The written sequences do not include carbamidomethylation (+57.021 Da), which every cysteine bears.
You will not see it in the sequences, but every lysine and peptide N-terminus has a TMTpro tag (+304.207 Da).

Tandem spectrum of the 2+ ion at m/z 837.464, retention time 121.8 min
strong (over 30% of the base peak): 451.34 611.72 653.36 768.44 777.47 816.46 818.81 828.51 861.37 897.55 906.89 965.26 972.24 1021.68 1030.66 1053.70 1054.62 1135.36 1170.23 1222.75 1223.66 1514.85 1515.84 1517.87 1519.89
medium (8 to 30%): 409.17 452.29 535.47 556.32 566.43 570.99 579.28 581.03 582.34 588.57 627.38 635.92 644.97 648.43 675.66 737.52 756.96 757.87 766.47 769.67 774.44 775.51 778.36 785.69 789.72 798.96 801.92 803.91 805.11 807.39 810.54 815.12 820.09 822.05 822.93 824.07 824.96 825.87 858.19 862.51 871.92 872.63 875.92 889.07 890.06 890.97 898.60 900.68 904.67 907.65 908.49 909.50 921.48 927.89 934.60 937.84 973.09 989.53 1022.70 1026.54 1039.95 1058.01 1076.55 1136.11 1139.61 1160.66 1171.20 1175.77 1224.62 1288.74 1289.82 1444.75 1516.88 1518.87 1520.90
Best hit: TELEMLSDK [almost certain, 99%]
Modified residues: only the fixed ones
Monoisotopic mass: 1672.9203 Da
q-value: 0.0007
Protein match: Utrophin (UTRN, P46939)
Annotation:
mz,ion
451.34,y1
566.43,y2
653.36,y3
766.47,y4
897.55,y5
1026.54,y6
1139.61,y7
535.47,b2
648.43,b3
777.47,b4
908.49,b5
1021.68,b6
1223.66,b8
828.51,prec-H2O(2+)
452.29,y1 isotope
778.36,b4 isotope
898.60,y5 isotope
909.50,b5 isotope
1022.70,b6 isotope
1224.62,b8 isotope

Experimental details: Material from Homo sapiens was analysed. Proximity labeling screen to identify signaling partners of the G protein alpha subunit Galphaq in HEK293A cells using TurboID fused to wild-type or constitutively active (Q209L) Galphaq, with a plasma membrane-targeted TurboID-CaaX as a non-specific control, each in triplicate. Biotinylated proteins were captured by streptavidin and quantified by TMT10plex multiplexed LC-MS/MS. Experimental condition: strain: HEK293A; material: cells; extract: streptavidin pulldown of biotinylated proteins; multiplexed conditions: Galphaq(Q209L)-TurboID, Galphaq(wild type)-TurboID, TurboID-CaaX control. Enzyme used for proteolysis: trypsin. Measured on Orbitrap Fusion (CID). Fragment m/z values are accurate only to about 0.5.